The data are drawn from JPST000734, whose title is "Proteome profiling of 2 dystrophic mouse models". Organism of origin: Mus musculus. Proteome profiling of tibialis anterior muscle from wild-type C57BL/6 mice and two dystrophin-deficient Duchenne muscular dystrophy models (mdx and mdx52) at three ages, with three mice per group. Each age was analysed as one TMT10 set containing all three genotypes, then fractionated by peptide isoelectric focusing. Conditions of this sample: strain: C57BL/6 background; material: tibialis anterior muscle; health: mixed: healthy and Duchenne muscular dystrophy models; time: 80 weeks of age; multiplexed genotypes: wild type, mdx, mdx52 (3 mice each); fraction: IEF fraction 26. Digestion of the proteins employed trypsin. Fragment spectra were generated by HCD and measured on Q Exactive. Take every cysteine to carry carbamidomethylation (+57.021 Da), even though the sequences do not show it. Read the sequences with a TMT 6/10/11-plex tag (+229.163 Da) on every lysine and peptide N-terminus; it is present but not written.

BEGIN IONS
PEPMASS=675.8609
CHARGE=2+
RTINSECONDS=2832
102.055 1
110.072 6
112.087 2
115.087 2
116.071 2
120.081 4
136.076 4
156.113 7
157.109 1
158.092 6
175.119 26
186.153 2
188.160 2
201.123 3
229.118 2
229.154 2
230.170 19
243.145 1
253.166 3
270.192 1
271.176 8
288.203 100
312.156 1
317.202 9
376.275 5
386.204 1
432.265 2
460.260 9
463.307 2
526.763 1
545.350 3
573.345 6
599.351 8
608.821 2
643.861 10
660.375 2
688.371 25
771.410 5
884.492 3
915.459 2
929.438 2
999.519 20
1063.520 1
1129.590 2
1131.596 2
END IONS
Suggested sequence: SE(+14.02)LDM(+15.99)LDIR
Confidence: strong, 90%
Runners-up: n/a
Modified residues: methylation on E2 and oxidation on M5
Elemental formula: C54[13C]4H100N13[15N]O20S
Precursor mass error: +0.7 ppm
Intensity explained: 83%
Backbone bonds with an ion: 6 of 8
Precursor neutral mass: 1349.707 Da
Order not shown by the fragments: M5-D7
Fragment assignments: 112.087 is immonium R-NH3, 157.109 is y1-H2O, 158.092 is y1-NH3, 175.119 is y1, 201.123 is int LD-CO, 229.118 is int LD, 230.170 is intact tag, 270.192 is y2-H2O, 271.176 is y2-NH3, 288.203 is y2, 317.202 is b1, 386.204 is y3-NH3, 432.265 is a2, 460.260 is b2, 545.350 is a3, 573.345 is b3, 599.351 is y5-CH4SO, 643.861 is precursor-CH4SO²⁺, 660.375 is a4, 688.371 is b4, 771.410 is b5-CH4SO, 884.492 is b6-CH4SO, 999.519 is b7-CH4SO, 1063.520 is b7